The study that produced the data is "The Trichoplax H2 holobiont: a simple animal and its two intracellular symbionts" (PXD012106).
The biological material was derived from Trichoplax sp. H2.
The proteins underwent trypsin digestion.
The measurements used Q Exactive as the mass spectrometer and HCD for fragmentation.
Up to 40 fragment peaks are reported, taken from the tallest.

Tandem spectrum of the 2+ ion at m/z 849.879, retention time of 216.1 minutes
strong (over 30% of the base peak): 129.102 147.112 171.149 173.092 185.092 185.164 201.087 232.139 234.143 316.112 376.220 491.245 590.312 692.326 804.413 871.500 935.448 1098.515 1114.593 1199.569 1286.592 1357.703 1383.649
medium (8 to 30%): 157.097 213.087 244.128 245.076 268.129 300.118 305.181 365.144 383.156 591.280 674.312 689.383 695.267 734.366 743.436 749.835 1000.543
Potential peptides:
1) AEDPSTYMDVVDAASK, probability 99%
PTMs: none | Theoretical neutral mass: 1697.7454 Da | Intensity explained: 74% | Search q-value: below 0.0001 | Source protein: Clathrin heavy chain (TRIADDRAFT_51044, B3SAN9) | Location: 1133-1148 | Neutral mass: 1697.743 Da | Order not fixed by the main ion series: A1-E2
Peak labels: 147.11 = y1 | 234.14 = y2 | 305.18 = y3 | 376.22 = y4 | 491.25 = y5 | 590.31 = y6 | 689.38 = y7 | 804.41 = y8 | 935.45 = y9 | 1098.52 = y10 | 1199.57 = y11 | 1286.59 = y12 | 1383.65 = y13 | 692.33 = y13++ | 749.84 = y14++ | 201.09 = b2 | 316.11 = b3 | 129.10 = y1-H2O | 591.28 = y11-H2O++ | 173.09 = a2 | 157.10 = int(PS-CO) | 185.09 = int(PS) | 213.09 = int(DP) | 245.08 = int(ED) | 300.12 = int(DPS) | 695.27 = int(PSTYMD)
Probable second peptide in the scan: LVQSGVNEGAGLILDGR (2+, m/z 849.46): 232.14 = y2 | 743.44 = y7 | 871.50 = y9 | 1000.54 = y10 | 1357.70 = y14